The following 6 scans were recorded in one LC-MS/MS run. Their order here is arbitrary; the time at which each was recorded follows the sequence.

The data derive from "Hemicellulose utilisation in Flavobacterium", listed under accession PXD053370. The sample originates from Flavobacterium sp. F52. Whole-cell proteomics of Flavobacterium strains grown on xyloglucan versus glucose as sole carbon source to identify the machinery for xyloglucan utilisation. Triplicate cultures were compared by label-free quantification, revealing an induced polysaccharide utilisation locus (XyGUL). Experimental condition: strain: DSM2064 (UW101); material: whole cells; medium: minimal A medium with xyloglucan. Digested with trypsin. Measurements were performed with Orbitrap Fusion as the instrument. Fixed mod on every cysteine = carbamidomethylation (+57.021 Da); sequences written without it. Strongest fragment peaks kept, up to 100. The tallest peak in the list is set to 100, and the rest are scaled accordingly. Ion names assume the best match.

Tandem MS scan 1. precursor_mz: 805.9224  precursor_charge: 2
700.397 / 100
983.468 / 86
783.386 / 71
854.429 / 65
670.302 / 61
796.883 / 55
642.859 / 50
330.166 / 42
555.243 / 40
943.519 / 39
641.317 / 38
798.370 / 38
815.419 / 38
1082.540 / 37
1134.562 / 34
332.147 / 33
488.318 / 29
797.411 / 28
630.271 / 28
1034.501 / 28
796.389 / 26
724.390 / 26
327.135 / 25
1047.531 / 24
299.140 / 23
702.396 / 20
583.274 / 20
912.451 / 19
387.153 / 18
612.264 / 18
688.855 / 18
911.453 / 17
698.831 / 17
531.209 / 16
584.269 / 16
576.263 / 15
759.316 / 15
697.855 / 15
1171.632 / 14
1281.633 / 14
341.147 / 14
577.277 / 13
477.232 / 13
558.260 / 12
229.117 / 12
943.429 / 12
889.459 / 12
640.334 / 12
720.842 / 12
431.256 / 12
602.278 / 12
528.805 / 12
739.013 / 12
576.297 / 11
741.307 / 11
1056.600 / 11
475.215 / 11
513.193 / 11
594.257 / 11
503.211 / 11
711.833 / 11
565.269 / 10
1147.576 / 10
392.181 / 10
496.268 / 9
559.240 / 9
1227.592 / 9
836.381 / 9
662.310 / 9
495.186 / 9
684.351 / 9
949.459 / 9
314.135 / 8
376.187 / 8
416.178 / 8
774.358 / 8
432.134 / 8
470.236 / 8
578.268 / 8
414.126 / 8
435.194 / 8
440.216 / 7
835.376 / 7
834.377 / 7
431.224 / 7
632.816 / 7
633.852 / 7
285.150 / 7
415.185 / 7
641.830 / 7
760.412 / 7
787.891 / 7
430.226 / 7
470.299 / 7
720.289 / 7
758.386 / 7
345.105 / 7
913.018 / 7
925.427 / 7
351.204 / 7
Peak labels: [(488.318, "y4"), (700.397, "y6 +PD"), (815.419, "y7 +D"), (943.519, "y8 +K"), (1056.600, "y9 +L"), (528.805, "y9^2+"), (1171.632, "y10 +D"), (642.859, "y11^2+ +I"), (724.390, "y12^2+ +Y"), (327.135, "b2 +YY"), (440.216, "b3 +I"), (555.243, "b4 +D"), (911.453, "b7 +LKD"), (633.852, "y11-H2O^2+"), (299.140, "a2"), (797.411, "p-NH3^2+"), (392.181, "internal YID"), (470.299, "internal IDLK"), (912.451, "b7 13C")]
Proposed peptide: YYIDLKDPDLVTR
Certainty: high, 99%
Probable second peptide in the scan: GDVDGSVEALSDSFSK (2+, m/z 806.87): b4 387.153, y5 583.274, b7 630.271, y6 670.302, b8 759.316, y7 783.386, y8 854.429, b10 943.429, y9 983.468, y10 1082.540
RT (min): 34.1

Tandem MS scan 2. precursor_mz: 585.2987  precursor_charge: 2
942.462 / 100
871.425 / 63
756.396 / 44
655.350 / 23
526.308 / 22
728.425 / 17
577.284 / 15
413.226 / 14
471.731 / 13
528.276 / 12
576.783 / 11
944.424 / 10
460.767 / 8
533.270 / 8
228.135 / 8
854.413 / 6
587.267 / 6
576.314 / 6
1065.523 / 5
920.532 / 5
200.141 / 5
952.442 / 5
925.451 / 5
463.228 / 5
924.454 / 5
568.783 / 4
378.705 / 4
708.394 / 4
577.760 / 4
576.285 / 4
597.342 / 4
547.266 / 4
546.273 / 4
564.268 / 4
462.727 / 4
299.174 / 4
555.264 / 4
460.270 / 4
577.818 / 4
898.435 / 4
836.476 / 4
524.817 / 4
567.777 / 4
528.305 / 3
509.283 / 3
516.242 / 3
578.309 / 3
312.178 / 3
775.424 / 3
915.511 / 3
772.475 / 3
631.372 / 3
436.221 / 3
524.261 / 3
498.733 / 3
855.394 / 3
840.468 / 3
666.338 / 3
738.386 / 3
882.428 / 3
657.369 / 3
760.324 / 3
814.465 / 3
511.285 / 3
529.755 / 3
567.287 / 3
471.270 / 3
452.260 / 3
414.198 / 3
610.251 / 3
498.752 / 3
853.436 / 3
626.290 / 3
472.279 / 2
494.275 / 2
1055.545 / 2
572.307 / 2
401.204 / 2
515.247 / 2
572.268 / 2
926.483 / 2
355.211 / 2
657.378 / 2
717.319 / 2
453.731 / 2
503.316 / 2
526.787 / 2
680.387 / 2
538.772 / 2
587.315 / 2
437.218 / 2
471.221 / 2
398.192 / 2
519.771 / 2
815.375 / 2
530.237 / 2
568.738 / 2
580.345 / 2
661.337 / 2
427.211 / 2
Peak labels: [(312.178, "y2 +HR"), (413.226, "y3 +T"), (526.308, "y4 +I"), (655.350, "y5 +E"), (756.396, "y6 +T"), (378.705, "y6^2+"), (871.425, "y7 +D"), (436.221, "y7^2+"), (942.462, "y8 +A"), (471.731, "y8^2+"), (1055.545, "y9 +L"), (528.276, "y9^2+"), (228.135, "b2 +NL"), (299.174, "b3 +A"), (414.198, "b4 +D"), (515.247, "b5 +T"), (509.283, "y4-NH3"), (738.386, "y6-H2O"), (854.413, "y7-NH3"), (427.211, "y7-H2O^2+"), (924.454, "y8-H2O"), (925.451, "y8-NH3"), (462.727, "y8-H2O^2+"), (463.228, "y8-NH3^2+"), (519.771, "y9-NH3^2+"), (200.141, "a2"), (576.285, "p-H2O^2+"), (576.783, "p-NH3^2+"), (401.204, "internal LADT"), (577.284, "p-NH3^2+ 13C")]
Proposed peptide: NLADTEITHR
Certainty: high, 99%
RT (min): 15.8

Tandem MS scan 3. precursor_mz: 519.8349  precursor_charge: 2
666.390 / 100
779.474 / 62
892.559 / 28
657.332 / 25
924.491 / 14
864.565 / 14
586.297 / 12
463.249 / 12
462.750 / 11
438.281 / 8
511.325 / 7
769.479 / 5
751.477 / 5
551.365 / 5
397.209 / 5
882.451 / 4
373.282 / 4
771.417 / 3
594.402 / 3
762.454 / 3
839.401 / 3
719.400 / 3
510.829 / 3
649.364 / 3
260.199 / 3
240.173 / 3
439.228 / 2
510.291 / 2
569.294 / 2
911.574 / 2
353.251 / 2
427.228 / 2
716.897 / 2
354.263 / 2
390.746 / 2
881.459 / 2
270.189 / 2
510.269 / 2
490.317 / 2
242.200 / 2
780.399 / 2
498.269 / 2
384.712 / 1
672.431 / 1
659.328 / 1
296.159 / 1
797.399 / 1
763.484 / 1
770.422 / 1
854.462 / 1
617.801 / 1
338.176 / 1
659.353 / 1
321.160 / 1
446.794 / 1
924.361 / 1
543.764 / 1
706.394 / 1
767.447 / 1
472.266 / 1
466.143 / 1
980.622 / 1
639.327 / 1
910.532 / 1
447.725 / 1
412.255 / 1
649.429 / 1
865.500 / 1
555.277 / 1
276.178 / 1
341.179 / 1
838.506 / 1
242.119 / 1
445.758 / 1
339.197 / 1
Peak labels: [(260.199, "y2 +IK"), (373.282, "y3 +L"), (672.431, "y6 +ALD"), (769.479, "y7 +P"), (270.189, "b2 +RI"), (438.281, "b4 +PA"), (551.365, "b5 +L"), (666.390, "b6 +D"), (779.474, "b7 +L"), (892.559, "b8 +I"), (649.364, "b6-NH3"), (762.454, "b7-NH3"), (242.200, "a2"), (751.477, "a7"), (864.565, "a8"), (510.829, "p-H2O^2+"), (511.325, "p-NH3^2+"), (397.209, "internal PALD"), (510.291, "internal PALDL")]
Proposed peptide: RIPALDLIK
Certainty: high, 99%
RT (min): 32.6

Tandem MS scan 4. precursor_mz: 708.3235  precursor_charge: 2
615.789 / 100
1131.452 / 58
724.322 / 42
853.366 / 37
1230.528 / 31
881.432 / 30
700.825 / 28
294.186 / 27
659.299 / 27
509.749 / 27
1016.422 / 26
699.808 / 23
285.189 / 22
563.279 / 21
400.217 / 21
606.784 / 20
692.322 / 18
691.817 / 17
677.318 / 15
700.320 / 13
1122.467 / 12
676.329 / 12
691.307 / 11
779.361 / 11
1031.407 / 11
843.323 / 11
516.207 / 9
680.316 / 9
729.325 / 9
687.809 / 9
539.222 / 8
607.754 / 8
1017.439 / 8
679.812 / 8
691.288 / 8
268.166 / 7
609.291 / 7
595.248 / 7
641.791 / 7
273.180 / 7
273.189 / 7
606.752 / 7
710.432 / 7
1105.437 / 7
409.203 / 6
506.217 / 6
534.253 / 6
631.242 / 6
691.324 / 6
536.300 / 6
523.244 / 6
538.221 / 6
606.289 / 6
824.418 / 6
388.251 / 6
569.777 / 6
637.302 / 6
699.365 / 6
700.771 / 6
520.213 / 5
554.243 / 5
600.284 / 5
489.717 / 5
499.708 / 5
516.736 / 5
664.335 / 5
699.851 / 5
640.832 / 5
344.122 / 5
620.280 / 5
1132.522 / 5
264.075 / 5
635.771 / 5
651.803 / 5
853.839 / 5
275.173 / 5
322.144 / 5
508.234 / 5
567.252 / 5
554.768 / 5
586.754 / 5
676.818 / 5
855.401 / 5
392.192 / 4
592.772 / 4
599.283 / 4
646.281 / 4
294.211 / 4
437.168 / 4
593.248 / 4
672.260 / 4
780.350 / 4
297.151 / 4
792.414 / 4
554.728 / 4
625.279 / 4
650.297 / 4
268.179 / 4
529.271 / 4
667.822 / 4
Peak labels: [(294.186, "y2 +FK"), (409.203, "y3 +D"), (523.244, "y4 +N"), (637.302, "y5 +N"), (724.322, "y6 +S"), (853.366, "y7 +E"), (1016.422, "y8 +Y"), (1131.452, "y9 +D"), (1230.528, "y10 +V"), (679.812, "y11^2+ +K"), (285.189, "b3 +GKV"), (400.217, "b4 +D"), (563.279, "b5 +Y"), (692.322, "b6 +E"), (779.361, "b7 +S"), (1122.467, "b10 +NND"), (506.217, "y4-NH3"), (499.708, "y8-H2O^2+"), (606.752, "y10-H2O^2+"), (268.166, "b3-NH3"), (1105.437, "b10-NH3"), (699.808, "p-NH3^2+"), (680.316, "y11^2+ 13C")]
Proposed peptide: GKVDYESNNDFK
Certainty: high, 99%
RT (min): 14.7

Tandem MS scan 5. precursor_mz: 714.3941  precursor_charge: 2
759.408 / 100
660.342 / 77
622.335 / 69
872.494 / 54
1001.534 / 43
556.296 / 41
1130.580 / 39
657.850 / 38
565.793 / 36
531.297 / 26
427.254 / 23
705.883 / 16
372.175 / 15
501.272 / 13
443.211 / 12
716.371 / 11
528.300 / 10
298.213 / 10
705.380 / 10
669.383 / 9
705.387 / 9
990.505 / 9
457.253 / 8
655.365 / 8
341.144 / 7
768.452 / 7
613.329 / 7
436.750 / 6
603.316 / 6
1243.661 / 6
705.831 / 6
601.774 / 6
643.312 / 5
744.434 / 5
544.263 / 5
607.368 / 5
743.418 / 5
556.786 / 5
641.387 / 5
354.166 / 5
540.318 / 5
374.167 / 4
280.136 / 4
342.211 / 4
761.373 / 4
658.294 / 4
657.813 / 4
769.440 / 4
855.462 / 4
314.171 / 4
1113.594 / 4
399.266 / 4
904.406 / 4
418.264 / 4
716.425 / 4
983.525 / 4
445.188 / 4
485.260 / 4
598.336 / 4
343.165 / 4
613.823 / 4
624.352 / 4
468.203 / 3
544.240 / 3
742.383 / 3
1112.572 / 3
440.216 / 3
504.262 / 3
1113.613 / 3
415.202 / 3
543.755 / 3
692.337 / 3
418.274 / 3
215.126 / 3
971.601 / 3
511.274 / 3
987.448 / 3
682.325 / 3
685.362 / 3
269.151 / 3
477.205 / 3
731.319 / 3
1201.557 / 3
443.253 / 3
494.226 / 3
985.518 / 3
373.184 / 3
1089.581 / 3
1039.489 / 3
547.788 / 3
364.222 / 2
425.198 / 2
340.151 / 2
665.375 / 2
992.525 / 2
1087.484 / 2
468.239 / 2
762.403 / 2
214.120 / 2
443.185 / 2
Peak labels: [(531.297, "y4"), (660.342, "y5 +E"), (759.408, "y6 +V"), (872.494, "y7 +I"), (436.750, "y7^2+"), (1001.534, "y8 +E"), (501.272, "y8^2+"), (1130.580, "y9 +E"), (565.793, "y9^2+"), (1243.661, "y10 +I"), (622.335, "y10^2+"), (657.850, "y11^2+ +A"), (298.213, "b3 +LAI"), (427.254, "b4 +E"), (556.296, "b5 +E"), (669.383, "b6 +I"), (768.452, "b7 +V"), (643.312, "y5-NH3"), (742.383, "y6-NH3"), (855.462, "y7-NH3"), (983.525, "y8-H2O"), (1112.572, "y9-H2O"), (556.786, "y9-H2O^2+"), (613.329, "y10-H2O^2+"), (613.823, "y10-NH3^2+"), (528.300, "a5"), (641.387, "a6"), (705.387, "p-H2O^2+"), (705.883, "p-NH3^2+"), (314.171, "internal AIE"), (354.166, "internal IEE-H2O"), (372.175, "internal IEE"), (443.211, "internal AIEE"), (485.260, "internal IEEI")]
Proposed peptide: LAIEEIVENNKR
Certainty: high, 99%
RT (min): 29.1

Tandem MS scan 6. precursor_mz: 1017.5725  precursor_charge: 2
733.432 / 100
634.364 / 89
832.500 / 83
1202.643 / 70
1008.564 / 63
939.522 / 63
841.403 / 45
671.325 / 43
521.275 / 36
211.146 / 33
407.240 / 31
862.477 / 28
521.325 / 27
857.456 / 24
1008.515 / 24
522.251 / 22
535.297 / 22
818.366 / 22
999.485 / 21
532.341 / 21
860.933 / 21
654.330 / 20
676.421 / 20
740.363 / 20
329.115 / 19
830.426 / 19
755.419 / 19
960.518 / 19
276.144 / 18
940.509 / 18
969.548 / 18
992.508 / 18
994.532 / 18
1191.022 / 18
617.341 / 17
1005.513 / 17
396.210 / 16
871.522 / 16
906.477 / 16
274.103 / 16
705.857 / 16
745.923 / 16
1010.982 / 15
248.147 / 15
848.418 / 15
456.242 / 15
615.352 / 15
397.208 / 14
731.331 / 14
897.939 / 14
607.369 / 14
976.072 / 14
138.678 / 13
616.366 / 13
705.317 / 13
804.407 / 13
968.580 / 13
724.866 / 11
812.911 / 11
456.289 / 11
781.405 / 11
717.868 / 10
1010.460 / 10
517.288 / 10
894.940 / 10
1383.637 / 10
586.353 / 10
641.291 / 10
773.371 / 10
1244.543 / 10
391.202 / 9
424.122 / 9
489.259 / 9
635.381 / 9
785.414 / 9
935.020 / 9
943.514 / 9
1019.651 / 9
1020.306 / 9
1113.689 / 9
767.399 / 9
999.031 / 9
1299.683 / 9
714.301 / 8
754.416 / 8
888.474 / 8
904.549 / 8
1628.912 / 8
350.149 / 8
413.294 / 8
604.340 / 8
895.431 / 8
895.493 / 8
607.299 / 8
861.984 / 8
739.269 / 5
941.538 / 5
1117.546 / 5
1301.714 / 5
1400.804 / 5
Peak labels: [(671.325, "y4"), (992.508, "y7 +AHI"), (1202.643, "y9 +PI"), (1301.714, "y10 +V"), (1400.804, "y11 +V"), (939.522, "y15^2+"), (407.240, "b4"), (521.275, "b5 +N"), (634.364, "b6 +L"), (733.432, "b7 +V"), (832.500, "b8 +V"), (1113.689, "b11 +PIA"), (767.399, "y5-NH3"), (862.477, "y14-NH3^2+"), (276.144, "b3-H2O"), (616.366, "b6-H2O"), (617.341, "b6-NH3"), (1008.564, "p-H2O^2+")]
Proposed peptide: VGHINLVVPIAHIWYFR
Certainty: high, 99%
RT (min): 42.1